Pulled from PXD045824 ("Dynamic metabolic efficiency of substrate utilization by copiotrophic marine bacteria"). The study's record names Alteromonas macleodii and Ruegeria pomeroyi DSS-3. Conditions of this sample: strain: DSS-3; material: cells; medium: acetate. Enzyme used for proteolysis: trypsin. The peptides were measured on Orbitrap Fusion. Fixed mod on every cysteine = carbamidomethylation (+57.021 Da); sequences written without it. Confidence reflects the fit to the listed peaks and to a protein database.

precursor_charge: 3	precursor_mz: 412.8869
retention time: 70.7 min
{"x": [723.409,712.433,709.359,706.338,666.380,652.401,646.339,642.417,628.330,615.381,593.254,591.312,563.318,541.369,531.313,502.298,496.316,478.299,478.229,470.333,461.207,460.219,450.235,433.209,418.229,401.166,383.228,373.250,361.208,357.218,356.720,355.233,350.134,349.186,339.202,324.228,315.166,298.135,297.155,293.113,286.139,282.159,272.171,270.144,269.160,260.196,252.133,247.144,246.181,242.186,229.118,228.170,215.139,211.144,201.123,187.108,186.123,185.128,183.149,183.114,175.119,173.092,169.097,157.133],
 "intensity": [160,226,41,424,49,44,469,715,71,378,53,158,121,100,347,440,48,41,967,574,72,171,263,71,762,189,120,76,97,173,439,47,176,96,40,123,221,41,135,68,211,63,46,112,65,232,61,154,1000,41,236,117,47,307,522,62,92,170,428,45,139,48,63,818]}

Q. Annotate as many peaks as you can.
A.
ion	m/z
y2+	246.181
b4+	478.229
y4+	418.229
y6+	646.339
b6+	706.338
y5+	531.313
a4+	450.235
b3+	315.166
DIG internal	286.139
DIGD internal	401.166
GEY internal	350.134
b4-H2O+	460.219
b5+	591.312
b3-H2O+	297.155
a5+	563.318
y2-H2O+	228.170
y3+	361.208
b2+	186.123
b4-NH3+	461.207
y6-H2O+	628.330
b2-NH3+	169.097

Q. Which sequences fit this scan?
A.
1. KGEYIDIGDVK (confidence 0.99)
Probably mixed in: LPIEVVR, 2+, precursor 413.26. Ions: y1+ 175.119, b2+ 211.144, b3+ 324.228, y4+ 502.298, y5+ 615.381, y6+ 712.433